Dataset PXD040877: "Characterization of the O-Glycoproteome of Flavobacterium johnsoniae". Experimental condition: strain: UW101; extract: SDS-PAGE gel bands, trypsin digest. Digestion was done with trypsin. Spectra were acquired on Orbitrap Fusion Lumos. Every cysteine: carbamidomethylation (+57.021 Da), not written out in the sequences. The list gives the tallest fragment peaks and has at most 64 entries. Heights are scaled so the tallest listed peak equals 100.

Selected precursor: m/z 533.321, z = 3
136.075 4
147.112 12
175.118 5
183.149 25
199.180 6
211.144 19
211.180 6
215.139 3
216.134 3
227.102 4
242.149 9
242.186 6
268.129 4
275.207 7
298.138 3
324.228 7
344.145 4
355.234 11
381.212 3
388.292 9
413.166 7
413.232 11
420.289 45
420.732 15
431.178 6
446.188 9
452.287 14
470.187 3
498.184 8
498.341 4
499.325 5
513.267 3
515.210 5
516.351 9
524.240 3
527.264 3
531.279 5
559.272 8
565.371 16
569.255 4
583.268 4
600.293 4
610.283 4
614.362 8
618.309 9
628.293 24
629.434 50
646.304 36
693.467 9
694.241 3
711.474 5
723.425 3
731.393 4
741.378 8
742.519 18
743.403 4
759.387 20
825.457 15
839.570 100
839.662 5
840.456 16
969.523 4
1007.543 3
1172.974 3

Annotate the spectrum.
y(7)+ 839.570
y(5)+ 629.434
y(7)++ 420.289
b(6)+ 646.304
int. IP-CO 183.149
b(6)-H2O+ 628.293
b(7)+ 759.387
int. IP 211.144
y(6)+ 742.519
int. PIIQL 565.371
int. PIIQ 452.287
y(1)+ 147.112
int. IIQ 355.234
a(6)+ 618.309
b(4)+ 446.188
int. IQ 242.149
y(4)+ 516.351
int. PIIQLK 693.467
y(3)+ 388.292
b(5)+ 559.272
b(7)-H2O+ 741.378
y(2)+ 275.207
int. IPI 324.228
int. LK 242.186
int. DDIS 431.178
a(5)+ 531.279
y(4)-NH3+ 499.325
y(4)-H2O+ 498.341
int. DDI 344.145
b(9)+ 969.523
a(7)+ 731.393
b(2)+ 216.134

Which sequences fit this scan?
SKDDISIPIIQLKK (very high, 99%)

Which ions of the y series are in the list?
y1, y2, y3, y4, y5, y6 and y7.